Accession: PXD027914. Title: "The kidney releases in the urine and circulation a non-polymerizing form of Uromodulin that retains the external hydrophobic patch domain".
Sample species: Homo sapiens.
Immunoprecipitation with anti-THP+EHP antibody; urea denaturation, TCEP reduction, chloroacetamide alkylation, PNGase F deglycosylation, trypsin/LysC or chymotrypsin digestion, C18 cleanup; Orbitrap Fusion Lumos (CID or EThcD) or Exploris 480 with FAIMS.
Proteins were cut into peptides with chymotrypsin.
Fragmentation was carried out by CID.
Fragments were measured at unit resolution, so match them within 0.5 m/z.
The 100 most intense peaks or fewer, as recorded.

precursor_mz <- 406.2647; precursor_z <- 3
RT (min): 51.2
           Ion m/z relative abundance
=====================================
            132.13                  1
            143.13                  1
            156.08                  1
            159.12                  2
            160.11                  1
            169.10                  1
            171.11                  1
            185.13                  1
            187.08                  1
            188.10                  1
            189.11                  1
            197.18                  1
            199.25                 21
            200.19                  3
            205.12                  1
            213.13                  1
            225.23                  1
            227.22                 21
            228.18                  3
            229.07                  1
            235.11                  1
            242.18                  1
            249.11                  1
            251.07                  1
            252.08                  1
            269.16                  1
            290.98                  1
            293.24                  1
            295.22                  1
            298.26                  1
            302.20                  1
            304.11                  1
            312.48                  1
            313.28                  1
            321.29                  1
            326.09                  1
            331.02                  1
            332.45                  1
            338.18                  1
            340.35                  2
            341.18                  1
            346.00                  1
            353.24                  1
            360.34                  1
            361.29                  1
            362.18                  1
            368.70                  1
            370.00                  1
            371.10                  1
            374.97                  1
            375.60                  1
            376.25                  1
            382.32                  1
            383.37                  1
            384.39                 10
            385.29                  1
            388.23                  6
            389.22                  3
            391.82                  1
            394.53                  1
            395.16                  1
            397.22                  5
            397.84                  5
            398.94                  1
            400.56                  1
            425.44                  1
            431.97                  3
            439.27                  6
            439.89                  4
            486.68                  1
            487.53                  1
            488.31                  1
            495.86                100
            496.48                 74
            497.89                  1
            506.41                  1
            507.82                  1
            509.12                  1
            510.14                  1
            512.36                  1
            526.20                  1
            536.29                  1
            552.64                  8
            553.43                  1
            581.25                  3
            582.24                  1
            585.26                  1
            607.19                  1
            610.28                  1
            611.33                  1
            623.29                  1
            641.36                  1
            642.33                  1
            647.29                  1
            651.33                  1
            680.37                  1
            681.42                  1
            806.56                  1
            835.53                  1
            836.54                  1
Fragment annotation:
- 496.48: y4
- 439.27: y8 2+
- 495.86: y9 2+
- 552.64: y10 2+
- 227.22: b2
- 199.25: a2
Putative IDs:
  IIIAPVNKVIH (confidence 99%)
PTMs: none
Formula: C58H101N15O13
Mass error: +1.6 ppm
Explained intensity: 70%
Bonds covered: 4 of 10
Neutral mass: 1215.772 Da
Peptide ends: one end was not made by the enzyme
Residues the ladder does not order: A4-N7, K8-H11